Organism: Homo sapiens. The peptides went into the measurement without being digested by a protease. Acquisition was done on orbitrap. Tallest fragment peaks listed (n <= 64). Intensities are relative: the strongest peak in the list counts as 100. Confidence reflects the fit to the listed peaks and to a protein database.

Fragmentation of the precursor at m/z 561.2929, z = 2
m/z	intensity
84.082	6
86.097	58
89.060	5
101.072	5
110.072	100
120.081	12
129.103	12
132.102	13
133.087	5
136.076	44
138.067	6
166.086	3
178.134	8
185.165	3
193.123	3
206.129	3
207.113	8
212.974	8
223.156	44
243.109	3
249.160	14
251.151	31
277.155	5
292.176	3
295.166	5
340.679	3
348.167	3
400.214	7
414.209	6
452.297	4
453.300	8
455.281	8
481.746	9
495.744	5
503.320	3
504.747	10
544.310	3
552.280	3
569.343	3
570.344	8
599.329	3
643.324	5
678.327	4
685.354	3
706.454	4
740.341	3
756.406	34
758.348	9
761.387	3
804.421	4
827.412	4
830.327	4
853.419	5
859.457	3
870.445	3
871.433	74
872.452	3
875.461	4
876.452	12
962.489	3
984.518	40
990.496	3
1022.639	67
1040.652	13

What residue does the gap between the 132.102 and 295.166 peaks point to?
Spacing 163.064 -> tyrosine (Y), residue mass 163.063.

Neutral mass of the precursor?
1120.571 Da [(m/z − 1.00728) × 2].

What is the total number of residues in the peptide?
Its length is 9 residues.

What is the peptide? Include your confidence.
  HLDGRTFYI, 0.99

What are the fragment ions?
86.097 -> immonium L/I | 110.072 -> immonium H | 120.081 -> immonium F | 132.102 -> y1 | 136.076 -> immonium Y | 223.156 -> a2 | 251.151 -> b2 | 277.155 -> y2-H2O | 295.166 -> y2 | 340.679 -> b6++ | 348.167 -> b3-H2O | 414.209 -> b7++ | 495.744 -> b8++ | 756.406 -> y6 | 827.412 -> b7 | 853.419 -> y7-H2O | 871.433 -> y7 | 984.518 -> y8

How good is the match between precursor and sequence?
Theoretical m/z = 561.2905, thus error = +4.2 ppm.

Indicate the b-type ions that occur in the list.
b2, b6, b7 and b8.

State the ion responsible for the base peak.
m/z 110.072 represents immonium H, namely the immonium ion of histidine.

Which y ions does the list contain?
y1, y2, y6, y7 and y8.